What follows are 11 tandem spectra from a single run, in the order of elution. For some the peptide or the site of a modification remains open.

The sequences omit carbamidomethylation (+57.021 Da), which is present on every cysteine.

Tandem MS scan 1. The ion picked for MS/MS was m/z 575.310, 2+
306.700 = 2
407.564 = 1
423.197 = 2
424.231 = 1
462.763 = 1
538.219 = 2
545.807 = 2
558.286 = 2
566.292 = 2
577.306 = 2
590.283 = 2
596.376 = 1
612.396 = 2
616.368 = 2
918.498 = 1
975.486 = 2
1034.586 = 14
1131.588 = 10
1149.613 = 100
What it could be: {"DVAHDRPALR": 0.90}
PTMs: none
Theoretical neutral mass: 1148.6051 Da
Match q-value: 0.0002
Neutral mass: 1148.605 Da
Annotation:
precursor	1149.613
y9	1034.586
y5	612.396
b5	538.219
b4	423.197
y5(2+)	306.700
b9	975.486
y8-NH3	918.498
y7-NH3(2+)	424.231

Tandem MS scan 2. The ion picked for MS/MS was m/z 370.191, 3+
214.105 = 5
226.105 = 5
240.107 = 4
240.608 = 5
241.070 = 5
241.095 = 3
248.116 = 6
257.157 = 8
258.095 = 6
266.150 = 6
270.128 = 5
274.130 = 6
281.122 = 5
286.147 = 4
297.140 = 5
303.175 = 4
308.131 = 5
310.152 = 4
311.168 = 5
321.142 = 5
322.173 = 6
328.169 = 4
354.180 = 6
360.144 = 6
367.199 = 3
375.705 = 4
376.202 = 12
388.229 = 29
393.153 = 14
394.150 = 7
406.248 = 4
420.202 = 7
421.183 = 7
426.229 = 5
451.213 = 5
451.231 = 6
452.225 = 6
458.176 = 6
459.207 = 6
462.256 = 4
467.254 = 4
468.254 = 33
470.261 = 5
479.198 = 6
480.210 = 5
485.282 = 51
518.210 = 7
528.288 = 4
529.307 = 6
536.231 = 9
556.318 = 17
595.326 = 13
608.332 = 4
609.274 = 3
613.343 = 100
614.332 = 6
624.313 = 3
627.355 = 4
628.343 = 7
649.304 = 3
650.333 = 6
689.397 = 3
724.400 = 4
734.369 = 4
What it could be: {"WATHGAPNVR": 0.99}
PTMs: none
Theoretical neutral mass: 1107.5574 Da
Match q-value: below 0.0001
Neutral mass: 1107.551 Da
Annotation:
y6	613.343
y4	485.282
y4-NH3	468.254
y3	388.229
y5	556.318
y2-NH3	257.157
y8(2+)	426.229
ATH internal	310.152
y7(2+)	375.705

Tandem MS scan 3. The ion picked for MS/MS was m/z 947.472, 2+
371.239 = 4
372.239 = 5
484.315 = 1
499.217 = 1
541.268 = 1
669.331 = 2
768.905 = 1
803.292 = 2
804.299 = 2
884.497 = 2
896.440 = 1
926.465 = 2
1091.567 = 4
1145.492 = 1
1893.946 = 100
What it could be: {"TEQISAGHADNGSAAIPVR": 0.60, "other": 0.40}
Neutral mass: 1892.929 Da
Annotation:
precursor	1893.946
y3	371.239
b7-H2O	669.331
y9	884.497
b5-H2O	541.268
y4	484.315

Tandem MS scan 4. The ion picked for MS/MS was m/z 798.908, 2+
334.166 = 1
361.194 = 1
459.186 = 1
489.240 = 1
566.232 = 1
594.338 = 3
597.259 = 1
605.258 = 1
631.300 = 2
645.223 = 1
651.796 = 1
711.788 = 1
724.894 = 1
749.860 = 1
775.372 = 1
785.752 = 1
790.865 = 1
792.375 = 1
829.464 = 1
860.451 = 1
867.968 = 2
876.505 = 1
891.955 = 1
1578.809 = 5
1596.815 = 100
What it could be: {"MRDTAESVIPPQPR": 0.60, "other": 0.40}
Neutral mass: 1595.801 Da
Annotation:
precursor	1596.815
y5	594.338
y8-NH3	876.505

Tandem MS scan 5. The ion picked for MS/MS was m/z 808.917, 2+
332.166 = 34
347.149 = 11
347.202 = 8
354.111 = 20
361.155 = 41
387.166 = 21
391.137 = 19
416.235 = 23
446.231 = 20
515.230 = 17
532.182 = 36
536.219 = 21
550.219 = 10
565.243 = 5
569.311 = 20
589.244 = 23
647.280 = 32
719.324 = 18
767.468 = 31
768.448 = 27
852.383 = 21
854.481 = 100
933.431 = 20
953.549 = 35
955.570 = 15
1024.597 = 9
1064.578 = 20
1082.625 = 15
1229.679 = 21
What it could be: {"AMGEFGAVSVVSGHIR": 0.90}
PTMs: none
Theoretical neutral mass: 1615.8141 Da
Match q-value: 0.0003
Neutral mass: 1615.819 Da
Annotation:
y8	854.481
y9	953.549
b5	536.219
y5	569.311
y11-NH3	1064.578
y10	1024.597

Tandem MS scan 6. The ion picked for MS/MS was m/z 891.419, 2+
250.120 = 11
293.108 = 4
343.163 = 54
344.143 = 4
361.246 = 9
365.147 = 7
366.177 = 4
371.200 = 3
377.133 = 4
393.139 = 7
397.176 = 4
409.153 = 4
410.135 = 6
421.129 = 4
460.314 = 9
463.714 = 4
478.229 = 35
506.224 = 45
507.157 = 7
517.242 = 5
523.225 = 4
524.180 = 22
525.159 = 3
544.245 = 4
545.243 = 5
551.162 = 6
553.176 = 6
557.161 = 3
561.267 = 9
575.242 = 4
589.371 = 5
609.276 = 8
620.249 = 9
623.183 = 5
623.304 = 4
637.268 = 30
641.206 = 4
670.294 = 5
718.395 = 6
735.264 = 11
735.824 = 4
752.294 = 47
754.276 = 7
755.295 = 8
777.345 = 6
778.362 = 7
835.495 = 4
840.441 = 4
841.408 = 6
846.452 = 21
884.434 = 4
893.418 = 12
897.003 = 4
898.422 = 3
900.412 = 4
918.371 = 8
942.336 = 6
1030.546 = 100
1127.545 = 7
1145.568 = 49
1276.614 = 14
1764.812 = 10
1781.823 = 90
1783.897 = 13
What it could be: {"IDNYMDPSGAEEVLTK": 0.99}
PTMs: none
Theoretical neutral mass: 1780.8189 Da
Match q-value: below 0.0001
Neutral mass: 1780.823 Da
Annotation:
y10	1030.546
precursor	1781.823
b3	343.163
y11	1145.568
b6	752.294
b4	506.224
a4	478.229
b5	637.268
DNYM internal	524.180
y8	846.452
y12	1276.614
b6-NH3	735.264
b5-NH3	620.249
y4	460.314
y3	361.246
b8-H2O	918.371
y11-H2O	1127.545
DNY internal	393.139
y6	718.395
NYM internal	409.153

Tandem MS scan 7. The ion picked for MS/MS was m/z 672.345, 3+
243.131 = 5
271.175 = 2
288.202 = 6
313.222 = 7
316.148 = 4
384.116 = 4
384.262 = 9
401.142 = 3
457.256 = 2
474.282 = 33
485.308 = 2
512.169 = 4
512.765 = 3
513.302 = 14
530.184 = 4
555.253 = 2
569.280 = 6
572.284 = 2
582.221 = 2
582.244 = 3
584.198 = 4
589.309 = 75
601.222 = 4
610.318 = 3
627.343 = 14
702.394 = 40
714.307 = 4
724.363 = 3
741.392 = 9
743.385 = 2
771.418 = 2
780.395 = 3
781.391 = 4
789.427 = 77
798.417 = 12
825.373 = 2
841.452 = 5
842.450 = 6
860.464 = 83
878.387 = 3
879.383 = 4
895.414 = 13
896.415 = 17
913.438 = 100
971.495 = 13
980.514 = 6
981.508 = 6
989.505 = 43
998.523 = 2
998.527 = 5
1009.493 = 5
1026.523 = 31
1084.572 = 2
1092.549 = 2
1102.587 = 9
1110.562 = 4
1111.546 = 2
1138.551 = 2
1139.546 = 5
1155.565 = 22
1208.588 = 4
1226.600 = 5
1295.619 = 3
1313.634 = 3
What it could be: {"KALAENNGDIEASIDWLR": 0.99}
PTMs: none
Theoretical neutral mass: 2014.0120 Da
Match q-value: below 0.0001
Neutral mass: 2014.013 Da
Annotation:
b9	913.438
y7	860.464
y6	789.427
y4	589.309
y8	989.505
y5	702.394
y3	474.282
b10	1026.523
b11	1155.565
b9-NH3	896.415
b5	513.302
b6	627.343
y8-H2O	971.495
b8	798.417
b7	741.392
b4	384.262
y9	1102.587
b3	313.222
b11-H2O(2+)	569.280
y7-H2O	842.450
y2	288.202
b12	1226.600
a10	998.527
b10-NH3	1009.493
b12-H2O	1208.588
SID internal	316.148
b8-NH3	781.391
NNGD internal	401.142
b13	1313.634
b6-NH3	610.318
b8-H2O	780.395
b7-NH3	724.363
b13-H2O	1295.619
y9-H2O	1084.572
y2-NH3	271.175
y4-NH3	572.284
y6-H2O	771.418
a5	485.308
y3-NH3	457.256

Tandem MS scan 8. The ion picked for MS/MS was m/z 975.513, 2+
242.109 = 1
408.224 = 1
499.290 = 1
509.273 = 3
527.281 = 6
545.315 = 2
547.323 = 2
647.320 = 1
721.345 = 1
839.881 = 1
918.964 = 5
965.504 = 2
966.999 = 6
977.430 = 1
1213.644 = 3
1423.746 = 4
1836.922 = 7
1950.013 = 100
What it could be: {"LPGSATPNPEEQALWALR": 0.60, "other": 0.40}
Neutral mass: 1949.011 Da
Annotation:
precursor	1950.013
y17	1836.922
precursor-NH3(2+)	966.999
b6	527.281
y17(2+)	918.964
b6-H2O	509.273
y4	545.315
b8-NH3	721.345
a6	499.290
b5-H2O	408.224

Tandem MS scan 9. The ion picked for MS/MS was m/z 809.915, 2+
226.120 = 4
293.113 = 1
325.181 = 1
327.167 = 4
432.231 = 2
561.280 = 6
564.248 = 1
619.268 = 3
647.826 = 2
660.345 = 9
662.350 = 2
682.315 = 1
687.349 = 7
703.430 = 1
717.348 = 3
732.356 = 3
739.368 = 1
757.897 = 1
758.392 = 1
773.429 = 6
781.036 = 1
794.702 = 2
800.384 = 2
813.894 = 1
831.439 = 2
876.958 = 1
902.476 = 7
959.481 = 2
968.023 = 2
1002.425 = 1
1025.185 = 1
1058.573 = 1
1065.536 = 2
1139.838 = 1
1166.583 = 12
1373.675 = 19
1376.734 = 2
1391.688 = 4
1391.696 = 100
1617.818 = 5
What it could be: {"NLPQTYEIVEAWR": 0.99}
PTMs: none
Theoretical neutral mass: 1617.8151 Da
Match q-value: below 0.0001
Neutral mass: 1617.815 Da
Annotation:
y11	1391.696
y11-H2O	1373.675
y9	1166.583
y5	660.345
y7	902.476
y11-H2O(2+)	687.349
y6	773.429
y4	561.280
PQT internal	327.167
PQ internal	226.120
PQTYE internal	619.268
PQTYEI internal	732.356
b6	717.348
b8	959.481
y10(2+)	647.826
y3	432.231
y8	1065.536
b3	325.181
YE internal	293.113

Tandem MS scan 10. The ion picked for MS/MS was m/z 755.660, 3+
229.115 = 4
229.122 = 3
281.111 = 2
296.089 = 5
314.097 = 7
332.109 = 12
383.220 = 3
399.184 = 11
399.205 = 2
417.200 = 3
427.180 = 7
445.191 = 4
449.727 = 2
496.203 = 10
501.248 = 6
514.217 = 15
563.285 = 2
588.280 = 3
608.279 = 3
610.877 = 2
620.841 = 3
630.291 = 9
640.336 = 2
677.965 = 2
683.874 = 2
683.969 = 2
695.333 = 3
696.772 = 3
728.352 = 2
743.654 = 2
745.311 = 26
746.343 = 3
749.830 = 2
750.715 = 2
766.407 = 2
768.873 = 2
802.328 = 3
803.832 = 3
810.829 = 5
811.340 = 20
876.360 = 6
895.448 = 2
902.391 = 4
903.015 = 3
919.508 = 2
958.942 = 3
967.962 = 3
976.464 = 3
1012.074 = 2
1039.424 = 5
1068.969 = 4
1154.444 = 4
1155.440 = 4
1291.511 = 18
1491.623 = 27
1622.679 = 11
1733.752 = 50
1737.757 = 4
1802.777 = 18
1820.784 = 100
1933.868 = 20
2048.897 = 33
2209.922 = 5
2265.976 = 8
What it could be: {"ESDLSLESIHDYMDEYYR": 0.99}
PTMs: none
Theoretical neutral mass: 2263.9579 Da
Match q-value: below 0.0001
Neutral mass: 2263.958 Da
Annotation:
y14	1820.784
y13	1733.752
y16	2048.897
y11	1491.623
y5	745.311
y15	1933.868
y9	1291.511
y14-H2O	1802.777
b5-H2O	514.217
b3	332.109
y4	630.291
b3-H2O	314.097
b4-H2O	427.180
y6	876.360
y3	501.248
y7	1039.424
y12(2+)	810.829
y8 iso1	1155.440
y14-NH3(2+)	902.391
b4	445.191
y8	1154.444
y12-NH3(2+)	802.328
a4	417.200

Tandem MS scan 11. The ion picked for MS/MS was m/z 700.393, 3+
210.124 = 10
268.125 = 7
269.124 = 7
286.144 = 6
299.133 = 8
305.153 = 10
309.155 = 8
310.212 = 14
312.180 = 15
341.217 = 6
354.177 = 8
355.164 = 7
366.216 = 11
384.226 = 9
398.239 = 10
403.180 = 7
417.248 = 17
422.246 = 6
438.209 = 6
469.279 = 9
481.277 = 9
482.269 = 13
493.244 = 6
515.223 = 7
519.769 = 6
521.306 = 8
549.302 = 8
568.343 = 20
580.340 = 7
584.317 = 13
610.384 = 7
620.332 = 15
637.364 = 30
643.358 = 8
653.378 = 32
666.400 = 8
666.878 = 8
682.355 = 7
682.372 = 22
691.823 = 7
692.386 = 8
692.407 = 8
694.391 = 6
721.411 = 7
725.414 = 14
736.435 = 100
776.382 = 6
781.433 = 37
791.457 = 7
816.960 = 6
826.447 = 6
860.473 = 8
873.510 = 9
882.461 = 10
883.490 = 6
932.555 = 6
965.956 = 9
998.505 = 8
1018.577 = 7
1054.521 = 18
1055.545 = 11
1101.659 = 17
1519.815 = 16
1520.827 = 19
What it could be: {"APANILGVPVLGDTGALLDHR": 0.99}
PTMs: none
Theoretical neutral mass: 2098.1535 Da
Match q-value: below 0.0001
Neutral mass: 2098.157 Da
Annotation:
b8	736.435
y7	781.433
y5	653.378
b7	637.364
y13(2+)	682.372
y15 iso1	1520.827
y10	1054.521
y15	1519.815
y2	312.180
b7-NH3	620.332
PVL internal	310.212
y11(2+)	584.317
NILG internal	398.239
y17(2+)	873.510
b4	354.177
b6	580.340
y16(2+)	816.960
b10	932.555
precursor-H2O(3+)	694.391
NIL internal	341.217

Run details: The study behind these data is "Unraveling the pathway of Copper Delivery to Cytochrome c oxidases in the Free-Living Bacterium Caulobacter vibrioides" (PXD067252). The sample originates from Caulobacter vibrioides NA1000. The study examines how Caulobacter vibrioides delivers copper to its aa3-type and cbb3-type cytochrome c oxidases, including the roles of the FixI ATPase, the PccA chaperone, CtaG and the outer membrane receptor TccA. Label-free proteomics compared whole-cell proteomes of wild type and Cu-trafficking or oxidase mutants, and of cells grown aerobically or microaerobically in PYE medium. Conditions of this sample: strain: NA1000; material: whole cells. Digestion: trypsin. Tandem mass spectra were obtained on timsTOF Pro.